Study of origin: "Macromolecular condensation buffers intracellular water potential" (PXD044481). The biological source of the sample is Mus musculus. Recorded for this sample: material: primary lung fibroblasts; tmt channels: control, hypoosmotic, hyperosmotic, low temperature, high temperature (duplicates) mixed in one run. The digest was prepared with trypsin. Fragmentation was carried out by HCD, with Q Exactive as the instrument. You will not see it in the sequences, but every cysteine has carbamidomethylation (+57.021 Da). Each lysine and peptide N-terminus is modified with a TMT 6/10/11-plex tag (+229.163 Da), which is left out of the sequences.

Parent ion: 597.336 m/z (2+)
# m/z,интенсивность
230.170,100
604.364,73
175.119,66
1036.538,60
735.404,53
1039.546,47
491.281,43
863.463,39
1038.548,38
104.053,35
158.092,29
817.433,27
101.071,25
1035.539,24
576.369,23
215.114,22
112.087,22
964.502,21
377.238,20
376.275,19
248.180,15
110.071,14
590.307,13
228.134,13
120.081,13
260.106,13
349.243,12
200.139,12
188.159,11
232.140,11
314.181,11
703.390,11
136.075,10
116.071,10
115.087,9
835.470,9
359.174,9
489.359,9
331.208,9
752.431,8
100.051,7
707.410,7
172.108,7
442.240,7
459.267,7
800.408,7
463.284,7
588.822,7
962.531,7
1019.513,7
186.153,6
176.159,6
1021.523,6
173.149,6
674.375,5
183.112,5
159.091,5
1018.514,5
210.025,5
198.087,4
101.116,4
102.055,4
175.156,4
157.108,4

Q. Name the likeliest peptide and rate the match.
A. FNLMQVGR, 0.99

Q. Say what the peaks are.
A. 175.119 [y1], 232.140 [y2], 331.208 [y3], 459.267 [y4], 590.307 [y5], 703.390 [y6], 817.433 [y7], 377.238 [b1], 491.281 [b2], 604.364 [b3], 735.404 [b4], 863.463 [b5], 962.531 [b6], 157.108 [y1-H2O], 158.092 [y1-NH3], 215.114 [y2-NH3], 314.181 [y3-NH3], 442.240 [y4-NH3], 800.408 [y7-NH3], 349.243 [a1], 463.284 [a2], 576.369 [a3], 707.410 [a4], 835.470 [a5], 588.822 [parent-NH3^2], 200.139 [NL-CO internal], 228.134 [NL internal], 260.106 [MQ internal], 359.174 [NLM internal], 101.071 [Q immonium], 104.053 [M immonium], 112.087 [R-NH3 immonium], 120.081 [F immonium], 230.170 [intact tag]

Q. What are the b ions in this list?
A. b1, b2, b3, b4, b5 and b6.

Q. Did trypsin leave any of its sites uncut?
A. No missed sites.